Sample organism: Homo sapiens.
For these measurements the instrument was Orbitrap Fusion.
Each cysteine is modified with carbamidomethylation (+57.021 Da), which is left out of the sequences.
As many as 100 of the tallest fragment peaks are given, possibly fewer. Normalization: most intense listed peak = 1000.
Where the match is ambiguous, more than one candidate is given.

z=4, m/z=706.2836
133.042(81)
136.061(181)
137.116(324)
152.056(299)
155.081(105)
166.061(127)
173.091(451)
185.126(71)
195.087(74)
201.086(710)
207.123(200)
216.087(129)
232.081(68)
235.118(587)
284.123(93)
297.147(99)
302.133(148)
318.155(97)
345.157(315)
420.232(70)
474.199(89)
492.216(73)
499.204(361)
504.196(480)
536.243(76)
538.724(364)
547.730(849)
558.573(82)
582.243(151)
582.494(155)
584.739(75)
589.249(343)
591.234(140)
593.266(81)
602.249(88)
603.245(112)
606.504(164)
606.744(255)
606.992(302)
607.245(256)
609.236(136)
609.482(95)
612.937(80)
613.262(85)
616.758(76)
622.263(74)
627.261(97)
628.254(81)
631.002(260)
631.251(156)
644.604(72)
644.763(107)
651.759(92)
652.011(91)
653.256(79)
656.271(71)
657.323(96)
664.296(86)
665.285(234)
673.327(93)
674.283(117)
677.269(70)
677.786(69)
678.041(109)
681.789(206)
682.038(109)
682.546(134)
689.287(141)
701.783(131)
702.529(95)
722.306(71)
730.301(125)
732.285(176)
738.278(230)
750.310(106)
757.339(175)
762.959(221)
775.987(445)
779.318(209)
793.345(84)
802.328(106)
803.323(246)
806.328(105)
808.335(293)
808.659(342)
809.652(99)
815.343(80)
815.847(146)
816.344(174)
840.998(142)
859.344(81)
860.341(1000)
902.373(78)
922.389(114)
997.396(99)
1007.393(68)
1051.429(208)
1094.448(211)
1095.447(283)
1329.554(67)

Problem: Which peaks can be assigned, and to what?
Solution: 860.34: y7, 547.73: y9++, 201.09: b2, 235.12: internal PH, 173.09: a2, 538.72: y9-H2O++, 499.20: y8++, 589.25: y10-H3PO4++, 808.66: y20+++, 345.16: y2, 1095.45: y9 isotope, 631.00: y21++++, 803.32: y6, 665.29: b12-H2O++, 738.28: y12++, 762.96: y19+++, 1094.45: y9, 1051.43: b10, 681.79: p-H3PO4++++, 207.12: internal PH-CO, 732.29: y5, 757.34: y13-H3PO4++, 816.34: b15-H3PO4++ isotope, 631.25: y21++++ isotope, 302.13: b3, 815.85: b15-H3PO4++, 841.00: y21+++, 689.29: y12-H3PO4++, 591.23: y14+++, 609.24: b16+++, 701.78: p-H2O++++, 674.28: b12++, 922.39: b9, 603.25: y4, 682.04: p-H3PO4++++ isotope, 806.33: y13++, 997.40: y8, 297.15: internal CK[Label:13C(6)15N(2)], 284.12: b3-H2O, 474.20: y3, 664.30: b7, 793.35: b8, 133.04: imm C(cam), 593.27: b6, 536.24: b5, 195.09: internal HG, 492.22: internal PHGAE, 656.27: y22++++, 185.13: y1, 677.27: y16+++, 1329.55: b12-H2O

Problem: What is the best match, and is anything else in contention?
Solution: AETPHGAEEECK[Label:13C(6)15N(2)]AET[Phospho]PHGAEEECR[Label:13C(6)15N(4)]
P(correct): 99%